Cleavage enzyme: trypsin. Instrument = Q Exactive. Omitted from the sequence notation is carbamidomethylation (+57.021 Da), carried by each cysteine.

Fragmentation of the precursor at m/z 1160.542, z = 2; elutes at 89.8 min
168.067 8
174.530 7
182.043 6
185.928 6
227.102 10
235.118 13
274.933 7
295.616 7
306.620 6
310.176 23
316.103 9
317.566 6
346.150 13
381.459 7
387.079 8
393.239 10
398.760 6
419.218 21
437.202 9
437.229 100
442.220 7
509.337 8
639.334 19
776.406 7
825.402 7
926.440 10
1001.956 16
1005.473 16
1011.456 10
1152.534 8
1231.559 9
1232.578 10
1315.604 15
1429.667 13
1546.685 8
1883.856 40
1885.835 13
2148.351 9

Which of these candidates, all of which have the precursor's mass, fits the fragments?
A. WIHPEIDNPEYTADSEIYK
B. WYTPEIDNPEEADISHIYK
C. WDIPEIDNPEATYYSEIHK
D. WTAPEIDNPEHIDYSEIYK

It's A: WIHPEIDNPEYTADSEIYK. Count of matched b and y ions: 11 for A, 1 for B, 1 for C and 2 for D.

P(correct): 99%
Peaks accounted for: [(437.229, "b3"), (1883.856, "y16"), (310.176, "y2"), (419.218, "b3-H2O"), (639.334, "y5"), (1005.473, "b8"), (1001.956, "y17-H2O++"), (1315.604, "y11"), (1429.667, "y12"), (235.118, "int(HP)"), (227.102, "int(PE)"), (926.440, "y8"), (1231.559, "b10"), (776.406, "b6"), (825.402, "y7")]